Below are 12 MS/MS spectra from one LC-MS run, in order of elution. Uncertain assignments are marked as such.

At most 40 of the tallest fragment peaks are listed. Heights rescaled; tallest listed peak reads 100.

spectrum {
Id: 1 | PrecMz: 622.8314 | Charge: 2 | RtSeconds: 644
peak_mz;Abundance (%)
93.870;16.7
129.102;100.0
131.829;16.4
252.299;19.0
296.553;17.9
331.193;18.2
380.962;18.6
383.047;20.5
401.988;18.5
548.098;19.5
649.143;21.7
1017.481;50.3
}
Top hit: KVMNEAHLFR (low)
What each peak is: 1017.481 y_8+

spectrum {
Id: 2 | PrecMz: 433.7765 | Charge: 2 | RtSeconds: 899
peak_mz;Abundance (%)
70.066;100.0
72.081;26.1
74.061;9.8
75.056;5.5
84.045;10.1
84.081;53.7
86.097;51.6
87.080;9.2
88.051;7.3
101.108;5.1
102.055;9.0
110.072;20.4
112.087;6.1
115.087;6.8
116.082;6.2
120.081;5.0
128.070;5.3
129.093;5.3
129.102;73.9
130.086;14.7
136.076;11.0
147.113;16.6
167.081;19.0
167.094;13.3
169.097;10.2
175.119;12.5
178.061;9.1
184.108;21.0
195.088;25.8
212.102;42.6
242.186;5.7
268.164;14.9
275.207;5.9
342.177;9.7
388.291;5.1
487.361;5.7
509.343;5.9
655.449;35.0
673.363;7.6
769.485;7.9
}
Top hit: PNPAVLKK (fairly high)
What each peak is: 147.113 y_1+ +K, 275.207 y_2+ +K, 388.291 y_3+ +L, 487.361 y_4+ +V, 655.449 y_6+ +PA, 769.485 y_7+ +N, 212.102 b_2+ +PN, 129.102 y_1-H2O+, 130.086 y_1-NH3+, 184.108 a_2+, 169.097 int(PA), 242.186 int(LK), 268.164 int(PAV), 509.343 int(PAVLK), 70.066 imm(P), 72.081 imm(V), 84.081 imm(K-NH3), 86.097 imm(L/I), 101.108 imm(K)

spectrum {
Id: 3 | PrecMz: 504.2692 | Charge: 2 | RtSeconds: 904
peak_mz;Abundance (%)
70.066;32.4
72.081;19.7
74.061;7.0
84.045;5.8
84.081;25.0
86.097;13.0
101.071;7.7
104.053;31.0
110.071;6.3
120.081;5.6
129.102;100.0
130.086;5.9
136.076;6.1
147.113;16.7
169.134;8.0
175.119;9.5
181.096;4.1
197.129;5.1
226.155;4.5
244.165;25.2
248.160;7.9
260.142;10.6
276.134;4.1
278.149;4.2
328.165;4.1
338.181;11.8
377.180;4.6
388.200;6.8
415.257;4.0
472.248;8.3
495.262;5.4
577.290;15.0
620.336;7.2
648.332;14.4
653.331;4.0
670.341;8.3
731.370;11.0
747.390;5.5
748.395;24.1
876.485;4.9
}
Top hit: MKQTFQPK (fairly high)
What each peak is: 147.113 y_1+ +K, 244.165 y_2+ +P, 620.336 y_5+ +TFQ, 748.395 y_6+ +Q, 876.485 y_7+ +K, 260.142 b_2+ +MK, 388.200 b_3+ +Q, 129.102 y_1-H2O+, 130.086 y_1-NH3+, 226.155 y_2-H2O+, 731.370 y_6-NH3+, 495.262 p-H2O++, 377.180 int(QTF), 70.066 imm(P), 74.061 imm(T), 84.045 imm(Q-NH3), 84.081 imm(K-NH3), 101.071 imm(Q), 104.053 imm(M), 120.081 imm(F)

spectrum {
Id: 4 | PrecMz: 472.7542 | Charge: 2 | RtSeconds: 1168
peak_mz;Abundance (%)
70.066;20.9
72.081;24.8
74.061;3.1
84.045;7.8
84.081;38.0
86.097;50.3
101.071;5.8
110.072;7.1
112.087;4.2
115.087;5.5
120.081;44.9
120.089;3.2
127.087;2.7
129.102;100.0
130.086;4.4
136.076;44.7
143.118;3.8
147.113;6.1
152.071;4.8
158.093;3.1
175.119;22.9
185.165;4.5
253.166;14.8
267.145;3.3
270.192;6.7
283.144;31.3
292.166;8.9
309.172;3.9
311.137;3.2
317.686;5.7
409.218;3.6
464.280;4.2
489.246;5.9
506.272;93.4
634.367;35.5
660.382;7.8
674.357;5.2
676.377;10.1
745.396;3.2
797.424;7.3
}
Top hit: FYKPSFR (fairly high)
What each peak is: 175.119 y_1+ +R, 409.218 y_3+ +SF, 506.272 y_4+ +P, 634.367 y_5+ +K, 317.686 y_5++, 797.424 y_6+ +Y, 311.137 b_2+ +FY, 158.093 y_1-NH3+, 489.246 y_4-NH3+, 309.172 y_5-NH3++, 283.144 a_2+, 292.166 int(YK), 70.066 imm(P), 84.081 imm(K-NH3), 112.087 imm(R-NH3), 120.081 imm(F), 136.076 imm(Y)

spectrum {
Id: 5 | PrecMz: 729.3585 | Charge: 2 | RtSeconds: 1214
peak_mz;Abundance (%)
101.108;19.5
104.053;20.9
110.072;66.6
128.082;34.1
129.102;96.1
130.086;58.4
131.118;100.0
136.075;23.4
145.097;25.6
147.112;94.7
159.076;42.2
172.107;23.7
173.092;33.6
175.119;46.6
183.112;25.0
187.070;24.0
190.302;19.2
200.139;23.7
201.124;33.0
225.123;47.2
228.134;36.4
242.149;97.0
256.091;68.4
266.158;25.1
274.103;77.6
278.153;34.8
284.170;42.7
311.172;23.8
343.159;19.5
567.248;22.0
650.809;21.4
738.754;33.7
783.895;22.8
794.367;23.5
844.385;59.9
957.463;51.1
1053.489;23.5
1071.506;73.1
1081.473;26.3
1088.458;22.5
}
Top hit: ASDLNLDSHQVMK (fairly high)
What each peak is: 147.112 y_1+ +K, 278.153 y_2+ +M, 844.385 y_7+, 1071.506 y_9+ +NL, 159.076 b_2+ +AS, 274.103 b_3+ +D, 1081.473 b_10+, 129.102 y_1-H2O+, 130.086 y_1-NH3+, 256.091 b_3-H2O+, 1053.489 a_10+, 343.159 int(DLN), 101.108 imm(K), 104.053 imm(M), 110.072 imm(H)

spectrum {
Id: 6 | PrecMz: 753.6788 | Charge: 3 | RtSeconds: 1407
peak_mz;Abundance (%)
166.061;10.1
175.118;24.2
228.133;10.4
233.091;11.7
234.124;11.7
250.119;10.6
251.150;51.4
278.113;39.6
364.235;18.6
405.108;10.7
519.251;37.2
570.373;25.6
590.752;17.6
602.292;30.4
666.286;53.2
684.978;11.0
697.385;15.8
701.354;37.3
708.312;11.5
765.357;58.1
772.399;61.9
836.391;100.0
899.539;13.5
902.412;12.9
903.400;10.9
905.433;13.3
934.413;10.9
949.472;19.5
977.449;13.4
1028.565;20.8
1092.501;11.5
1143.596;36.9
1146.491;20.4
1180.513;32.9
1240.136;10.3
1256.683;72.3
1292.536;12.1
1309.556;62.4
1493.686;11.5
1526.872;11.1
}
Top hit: unassigned

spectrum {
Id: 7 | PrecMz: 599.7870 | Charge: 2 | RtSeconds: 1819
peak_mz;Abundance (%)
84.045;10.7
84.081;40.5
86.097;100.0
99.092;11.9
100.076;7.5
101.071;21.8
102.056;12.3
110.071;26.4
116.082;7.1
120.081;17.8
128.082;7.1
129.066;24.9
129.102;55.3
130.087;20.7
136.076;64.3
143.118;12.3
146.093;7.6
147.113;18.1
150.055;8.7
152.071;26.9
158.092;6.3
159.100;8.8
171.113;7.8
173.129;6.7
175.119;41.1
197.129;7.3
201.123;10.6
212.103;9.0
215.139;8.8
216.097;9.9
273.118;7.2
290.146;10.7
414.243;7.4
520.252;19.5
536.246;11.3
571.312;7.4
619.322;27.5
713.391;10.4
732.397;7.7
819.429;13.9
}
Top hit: unknown

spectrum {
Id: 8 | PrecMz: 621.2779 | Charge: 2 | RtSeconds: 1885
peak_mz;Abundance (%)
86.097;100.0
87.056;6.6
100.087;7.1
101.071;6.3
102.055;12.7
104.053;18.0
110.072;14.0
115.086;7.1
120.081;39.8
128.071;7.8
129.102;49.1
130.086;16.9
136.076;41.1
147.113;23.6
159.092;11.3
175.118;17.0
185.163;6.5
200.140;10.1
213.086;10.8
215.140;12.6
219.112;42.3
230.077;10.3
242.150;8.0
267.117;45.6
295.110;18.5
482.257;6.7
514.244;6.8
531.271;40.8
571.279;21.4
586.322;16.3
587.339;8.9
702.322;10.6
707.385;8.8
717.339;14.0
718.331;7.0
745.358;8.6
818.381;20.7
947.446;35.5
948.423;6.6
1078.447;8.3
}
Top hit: YMETWPQMR (medium)
What each peak is: 175.118 y_1+ +R, 531.271 y_4+ +PQM, 717.339 y_5+ +W, 947.446 y_7+ +ET, 295.110 b_2+ +YM, 514.244 y_4-NH3+, 267.117 a_2+, 101.071 imm(Q), 102.055 imm(E), 104.053 imm(M), 136.076 imm(Y), 159.092 imm(W)

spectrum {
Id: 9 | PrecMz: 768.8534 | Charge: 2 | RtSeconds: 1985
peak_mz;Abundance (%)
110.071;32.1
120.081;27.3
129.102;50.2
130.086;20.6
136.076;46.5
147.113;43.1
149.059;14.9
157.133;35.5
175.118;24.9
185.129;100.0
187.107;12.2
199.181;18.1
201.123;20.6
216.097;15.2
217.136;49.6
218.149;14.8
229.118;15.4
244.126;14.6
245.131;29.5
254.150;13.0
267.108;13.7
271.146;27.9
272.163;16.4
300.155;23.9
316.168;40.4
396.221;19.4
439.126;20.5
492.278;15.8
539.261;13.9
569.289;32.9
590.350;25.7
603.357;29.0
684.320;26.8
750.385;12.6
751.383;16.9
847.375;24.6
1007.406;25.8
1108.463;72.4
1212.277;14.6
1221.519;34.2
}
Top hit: IAMLTC[Carbamidomethyl]YDYSTAK (fairly high)
What each peak is: 147.113 y_1+ +K, 218.149 y_2+ +A, 569.289 y_5+ +YST, 684.320 y_6+ +D, 847.375 y_7+ +Y, 1007.406 y_8+ +C[Carbamidomethyl], 1108.463 y_9+ +T, 185.129 b_2+ +IA, 316.168 b_3+ +M, 129.102 y_1-H2O+, 130.086 y_1-NH3+, 201.123 y_2-NH3+, 157.133 a_2+, 217.136 int(ML-CO), 245.131 int(ML), 439.126 int(C[Carbamidomethyl]YD), 136.076 imm(Y)

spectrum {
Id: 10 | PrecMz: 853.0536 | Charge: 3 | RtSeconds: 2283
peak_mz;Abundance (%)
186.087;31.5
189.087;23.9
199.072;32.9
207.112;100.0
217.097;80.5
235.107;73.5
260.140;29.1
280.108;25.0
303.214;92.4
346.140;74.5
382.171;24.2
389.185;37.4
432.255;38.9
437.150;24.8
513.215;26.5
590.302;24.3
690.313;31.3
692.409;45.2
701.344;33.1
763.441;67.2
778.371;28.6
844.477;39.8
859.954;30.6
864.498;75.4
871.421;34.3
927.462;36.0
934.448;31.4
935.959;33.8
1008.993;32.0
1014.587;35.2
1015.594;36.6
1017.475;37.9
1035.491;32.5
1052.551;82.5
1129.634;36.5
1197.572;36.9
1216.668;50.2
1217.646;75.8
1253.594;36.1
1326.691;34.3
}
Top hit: not identified

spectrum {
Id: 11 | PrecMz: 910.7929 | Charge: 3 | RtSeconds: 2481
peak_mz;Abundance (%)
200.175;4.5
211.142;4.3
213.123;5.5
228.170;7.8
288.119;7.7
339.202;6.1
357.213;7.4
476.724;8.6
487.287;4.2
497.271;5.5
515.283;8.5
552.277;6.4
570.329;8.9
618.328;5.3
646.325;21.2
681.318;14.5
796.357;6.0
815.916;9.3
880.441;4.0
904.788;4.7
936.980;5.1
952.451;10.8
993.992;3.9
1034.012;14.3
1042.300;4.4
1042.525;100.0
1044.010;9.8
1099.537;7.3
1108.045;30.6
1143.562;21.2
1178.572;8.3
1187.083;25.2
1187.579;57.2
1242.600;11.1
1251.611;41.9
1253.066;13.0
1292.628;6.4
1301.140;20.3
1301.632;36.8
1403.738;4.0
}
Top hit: unknown

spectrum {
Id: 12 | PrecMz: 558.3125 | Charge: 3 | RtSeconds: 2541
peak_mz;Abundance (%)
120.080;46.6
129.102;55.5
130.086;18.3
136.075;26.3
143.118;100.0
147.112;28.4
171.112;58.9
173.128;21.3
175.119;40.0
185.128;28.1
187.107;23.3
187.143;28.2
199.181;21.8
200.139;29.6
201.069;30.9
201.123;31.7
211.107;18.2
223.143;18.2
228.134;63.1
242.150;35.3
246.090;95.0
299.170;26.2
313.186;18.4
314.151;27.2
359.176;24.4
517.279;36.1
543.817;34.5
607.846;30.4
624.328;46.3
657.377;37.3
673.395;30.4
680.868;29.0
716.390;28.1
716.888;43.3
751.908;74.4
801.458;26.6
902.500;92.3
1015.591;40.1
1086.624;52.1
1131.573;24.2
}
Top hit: unidentified

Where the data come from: Organisms in this study: Anaerostipes caccae and Pseudoramibacter alactolyticus. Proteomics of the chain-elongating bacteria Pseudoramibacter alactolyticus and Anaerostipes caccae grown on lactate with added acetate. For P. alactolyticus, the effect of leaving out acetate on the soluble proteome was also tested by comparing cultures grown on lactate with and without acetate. The sample: material: cells; time: mid-exponential phase. Proteins were digested with trypsin. The mass spectrometer used was Q Exactive, with HCD as the fragmentation method.